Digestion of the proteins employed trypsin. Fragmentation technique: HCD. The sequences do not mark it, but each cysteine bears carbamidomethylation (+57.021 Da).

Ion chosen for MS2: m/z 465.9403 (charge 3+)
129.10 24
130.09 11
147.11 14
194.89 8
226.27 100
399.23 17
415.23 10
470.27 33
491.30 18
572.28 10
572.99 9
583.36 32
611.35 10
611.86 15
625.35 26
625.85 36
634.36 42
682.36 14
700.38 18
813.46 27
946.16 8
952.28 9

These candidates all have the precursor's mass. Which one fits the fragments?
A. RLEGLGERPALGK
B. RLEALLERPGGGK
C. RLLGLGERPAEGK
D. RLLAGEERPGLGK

Option B: RLEALLERPGGGK. Totals of matched b and y ions: 3 for A, 9 for B, 2 for C and 2 for D.

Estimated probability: 0.99
Peak identities: 147.11 = y1, 415.23 = y5, 700.38 = y7, 813.46 = y8, 399.23 = b3, 470.27 = b4, 583.36 = b5, 491.30 = b8^2, 625.35 = b12^2, 129.10 = y1-H2O, 130.09 = y1-NH3, 682.36 = y7-H2O, 611.35 = y12-H2O^2, 625.85 = b12^2 iso1